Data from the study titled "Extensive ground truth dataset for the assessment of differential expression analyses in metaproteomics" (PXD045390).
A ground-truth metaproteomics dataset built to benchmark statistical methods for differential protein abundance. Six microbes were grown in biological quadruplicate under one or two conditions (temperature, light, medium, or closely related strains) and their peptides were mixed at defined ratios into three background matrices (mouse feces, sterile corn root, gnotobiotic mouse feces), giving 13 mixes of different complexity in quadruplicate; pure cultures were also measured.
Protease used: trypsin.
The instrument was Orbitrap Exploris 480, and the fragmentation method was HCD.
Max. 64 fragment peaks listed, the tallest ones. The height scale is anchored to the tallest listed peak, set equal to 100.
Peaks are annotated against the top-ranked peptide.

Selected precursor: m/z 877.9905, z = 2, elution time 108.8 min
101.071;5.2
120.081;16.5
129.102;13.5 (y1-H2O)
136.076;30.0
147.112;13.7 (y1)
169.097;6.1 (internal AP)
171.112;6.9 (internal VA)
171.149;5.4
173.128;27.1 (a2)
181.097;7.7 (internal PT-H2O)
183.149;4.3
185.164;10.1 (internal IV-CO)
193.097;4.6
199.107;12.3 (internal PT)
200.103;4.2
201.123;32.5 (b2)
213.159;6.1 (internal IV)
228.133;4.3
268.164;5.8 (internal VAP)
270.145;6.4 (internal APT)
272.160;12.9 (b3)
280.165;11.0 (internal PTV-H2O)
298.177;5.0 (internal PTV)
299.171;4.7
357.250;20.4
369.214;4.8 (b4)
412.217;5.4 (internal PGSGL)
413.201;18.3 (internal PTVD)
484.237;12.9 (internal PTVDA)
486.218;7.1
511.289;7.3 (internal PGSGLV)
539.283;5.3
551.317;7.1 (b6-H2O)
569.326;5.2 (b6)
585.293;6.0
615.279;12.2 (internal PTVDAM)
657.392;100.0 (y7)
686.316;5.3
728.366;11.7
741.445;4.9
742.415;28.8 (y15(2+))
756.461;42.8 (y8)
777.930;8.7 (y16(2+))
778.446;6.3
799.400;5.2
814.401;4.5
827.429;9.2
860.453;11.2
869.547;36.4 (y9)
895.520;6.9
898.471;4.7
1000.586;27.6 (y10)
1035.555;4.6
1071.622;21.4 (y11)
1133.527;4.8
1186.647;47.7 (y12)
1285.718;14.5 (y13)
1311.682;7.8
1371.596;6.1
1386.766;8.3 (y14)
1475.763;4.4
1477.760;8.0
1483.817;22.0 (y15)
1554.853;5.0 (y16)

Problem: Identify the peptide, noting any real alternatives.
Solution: TVAPTVDAMIVPGSGLVK
How sure: 99%

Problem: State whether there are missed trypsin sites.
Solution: None.